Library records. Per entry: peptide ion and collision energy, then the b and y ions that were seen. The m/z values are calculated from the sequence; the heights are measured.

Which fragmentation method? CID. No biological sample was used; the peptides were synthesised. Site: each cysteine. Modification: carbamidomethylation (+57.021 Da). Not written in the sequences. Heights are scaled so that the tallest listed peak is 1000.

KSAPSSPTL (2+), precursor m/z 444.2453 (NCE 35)
132.102   130 (y(1)),
216.134   87 (b(2)),
233.150   87 (y(2)),
287.171   478 (b(3)),
330.202   783 (y(3)),
378.698   391 (b(8)++),
384.224   87 (b(4)),
417.234   261 (y(4)),
471.256   130 (b(5)),
504.266   87 (y(5)),
558.288   870 (b(6)),
601.319   870 (y(6)),
655.341   87 (b(7)),
672.356   130 (y(7)),
756.389   1000 (b(8))

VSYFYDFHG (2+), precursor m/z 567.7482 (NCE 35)
187.108   110 (b(2)),
213.098   10 (y(2)),
350.171   70 (b(3)),
360.167   100 (y(3)),
475.194   1000 (y(4)),
497.239   180 (b(4)),
518.214   60 (y(8)++),
530.232   90 (b(8)++),
638.257   710 (y(5)),
660.303   60 (b(5)),
775.330   60 (b(6)),
785.325   670 (y(6)),
948.389   850 (y(7)),
1035.421   160 (y(8))

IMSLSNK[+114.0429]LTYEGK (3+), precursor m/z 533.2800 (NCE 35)
204.134   20 (y(2)),
245.132   70 (b(2)),
332.164   10 (b(3)),
444.734   20 (b(7)++),
445.248   10 (b(4)),
476.759   20 (y(7)++),
496.240   50 (y(4)),
501.276   50 (b(8)++),
577.296   60 (y(9)++),
597.288   120 (y(5)),
633.838   20 (y(10)++),
677.354   1000 (y(11)++),
710.372   50 (y(6)),
742.874   100 (y(12)++)